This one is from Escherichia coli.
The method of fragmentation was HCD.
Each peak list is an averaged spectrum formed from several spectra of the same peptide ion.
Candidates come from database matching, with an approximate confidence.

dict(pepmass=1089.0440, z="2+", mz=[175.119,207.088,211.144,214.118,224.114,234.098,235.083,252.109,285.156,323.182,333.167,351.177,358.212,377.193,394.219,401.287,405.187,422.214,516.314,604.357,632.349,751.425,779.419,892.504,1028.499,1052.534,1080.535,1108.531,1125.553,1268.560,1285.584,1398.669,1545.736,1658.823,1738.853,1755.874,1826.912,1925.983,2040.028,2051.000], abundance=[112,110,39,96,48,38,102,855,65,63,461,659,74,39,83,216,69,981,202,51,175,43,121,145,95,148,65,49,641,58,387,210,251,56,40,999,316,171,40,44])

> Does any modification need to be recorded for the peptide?
Yes, the peptide carries carbamidomethylation on C9.

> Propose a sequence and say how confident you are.
HNVAPIFIC[Carbamidomethyl]PPNADDDLLR
P(correct): 99%
Lower-ranked matches: none in contention

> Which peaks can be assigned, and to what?
y1 +R = 175.119, y3 +LL = 401.287, y4 +D = 516.314, y9 = 1028.499, y10 +P = 1125.553, y11 +C[Carbamidomethyl] = 1285.584, y12 +I = 1398.669, y13 +F = 1545.736, y14 +I = 1658.823, y15 +P = 1755.874, y16 +A = 1826.912, y17 +V = 1925.983, y18 +N = 2040.028, b2 +HN = 252.109, b3 +V = 351.177, b4 +A = 422.214, b6 +PI = 632.349, b7 +F = 779.419, b8 +I = 892.504, b9 +C[Carbamidomethyl] = 1052.534, y10-NH3 = 1108.531, y11-NH3 = 1268.560, y15-NH3 = 1738.853, b2-H2O = 234.098, b2-NH3 = 235.083, b3-H2O = 333.167, b4-NH3 = 405.187, a2 = 224.114, a3 = 323.182, a4 = 394.219, a6 = 604.357, a7 = 751.425, parent-NH3++ = 1080.535, internal-PI = 211.144, internal-NV = 214.118, internal-NVA = 285.156, internal-PIF = 358.212